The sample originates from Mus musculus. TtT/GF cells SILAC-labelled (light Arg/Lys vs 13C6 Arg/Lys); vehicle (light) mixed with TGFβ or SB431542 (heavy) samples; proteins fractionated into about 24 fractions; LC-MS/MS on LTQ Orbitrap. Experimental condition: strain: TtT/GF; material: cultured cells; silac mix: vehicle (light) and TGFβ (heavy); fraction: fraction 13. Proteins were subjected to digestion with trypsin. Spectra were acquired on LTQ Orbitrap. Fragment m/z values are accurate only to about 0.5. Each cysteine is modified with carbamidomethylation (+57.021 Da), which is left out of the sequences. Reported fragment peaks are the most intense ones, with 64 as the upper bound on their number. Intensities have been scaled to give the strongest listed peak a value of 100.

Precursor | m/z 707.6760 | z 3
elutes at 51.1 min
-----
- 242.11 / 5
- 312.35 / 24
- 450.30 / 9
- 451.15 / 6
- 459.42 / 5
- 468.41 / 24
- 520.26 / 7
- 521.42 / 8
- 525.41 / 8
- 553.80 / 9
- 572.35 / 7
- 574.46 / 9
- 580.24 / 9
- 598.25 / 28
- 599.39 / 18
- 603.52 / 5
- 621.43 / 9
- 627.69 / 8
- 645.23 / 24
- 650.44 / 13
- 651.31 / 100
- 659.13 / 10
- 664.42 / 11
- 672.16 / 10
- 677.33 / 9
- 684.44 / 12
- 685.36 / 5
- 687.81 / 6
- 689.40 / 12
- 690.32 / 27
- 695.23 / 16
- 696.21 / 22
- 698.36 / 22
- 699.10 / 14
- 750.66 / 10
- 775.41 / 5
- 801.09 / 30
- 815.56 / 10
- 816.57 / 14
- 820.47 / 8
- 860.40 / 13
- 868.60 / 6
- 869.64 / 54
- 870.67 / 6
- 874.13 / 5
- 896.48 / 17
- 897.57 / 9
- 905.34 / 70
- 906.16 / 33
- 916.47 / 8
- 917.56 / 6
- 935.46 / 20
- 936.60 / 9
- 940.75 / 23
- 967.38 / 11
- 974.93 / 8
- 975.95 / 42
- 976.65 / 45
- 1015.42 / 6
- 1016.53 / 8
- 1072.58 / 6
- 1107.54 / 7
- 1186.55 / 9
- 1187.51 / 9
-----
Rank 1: AVAAAHTFFVGNPEHMEMR(+6) [99%]
Calculated mass: 2120.0027 Da
Mass error: +1.6 ppm
Share of listed intensity explained: 50%
Source protein: Prolyl 3-hydroxylase 1 (P3h1, Q3V1T4)
Location: 165-183
Taxon: Mus musculus
Stretches of unproven order: A1-V2, P13-H15, M16-E17, M18-R19
Peak labels:
| m/z | ion |
|---|---|
| 651.31 | y17^3+ |
| 905.34 | b17^2+ or y15^2+ |
| 869.64 | y14^2+ |
| 975.95 | y17^2+ |
| 801.09 | y13^2+ |
| 312.35 | y2 |
| 468.41 | y7^2+ |
| 940.75 | y16^2+ |
| 935.46 | y7 |
| 860.40 | y14-H2O^2+ |
| 750.66 | y12^2+ |
| 580.24 | y14^3+ |
| 936.60 | y7 isotope |
| 1186.55 | b12 |
| 553.80 | y9^2+ |
| 916.47 | b9 |
| 521.42 | b6 |
| 525.41 | y8^2+ |
| 572.35 | y4 |
| 1015.42 | b10 |
| 1072.58 | b11 |
| 917.56 | b9 isotope |
| 775.41 | b15^2+ |
| 603.52 | y10^2+ |
| 242.11 | b3 |